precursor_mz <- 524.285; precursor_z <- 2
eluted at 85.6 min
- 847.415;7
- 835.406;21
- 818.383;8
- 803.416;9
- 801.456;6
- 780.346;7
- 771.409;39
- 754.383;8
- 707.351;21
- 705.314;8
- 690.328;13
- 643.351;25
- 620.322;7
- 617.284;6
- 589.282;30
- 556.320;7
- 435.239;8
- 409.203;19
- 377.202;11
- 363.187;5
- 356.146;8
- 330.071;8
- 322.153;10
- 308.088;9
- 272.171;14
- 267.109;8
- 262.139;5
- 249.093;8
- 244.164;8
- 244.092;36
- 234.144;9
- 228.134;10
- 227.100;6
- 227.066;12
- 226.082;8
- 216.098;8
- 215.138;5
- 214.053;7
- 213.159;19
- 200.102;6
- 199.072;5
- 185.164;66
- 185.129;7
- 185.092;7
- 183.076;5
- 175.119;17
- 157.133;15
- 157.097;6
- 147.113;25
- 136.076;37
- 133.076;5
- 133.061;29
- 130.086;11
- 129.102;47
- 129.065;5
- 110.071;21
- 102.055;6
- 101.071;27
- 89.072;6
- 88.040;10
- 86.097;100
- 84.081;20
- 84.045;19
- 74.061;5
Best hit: IVQSNAIM[Oxidation]R
Match confidence: secure
PTMs: oxidation on M8
Calculated mass: 1046.5543 Da
Cleavages seen: 6 of 8
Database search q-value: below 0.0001
Residues whose order the peaks leave open: I1-V2, N5-A6
Annotation: Q-NH3 immonium 84.045, L/I immonium 86.097, Q immonium 101.071, y1 175.119, a2 185.164, b2 213.159, y2 322.153, y7-H2O++ 409.203, y3 435.239, y5-CH4SO 556.320, y5 620.322, y6-CH4SO 643.351, y6-NH3 690.328, y6 707.351, y7-CH4SO 771.409, y7-NH3 818.383, y7 835.406

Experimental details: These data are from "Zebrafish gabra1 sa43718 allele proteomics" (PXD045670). Derived from Danio rerio. Recorded for this sample: material: whole brain homogenate. Proteolysis: trypsin. Instrument of acquisition: Q Exactive.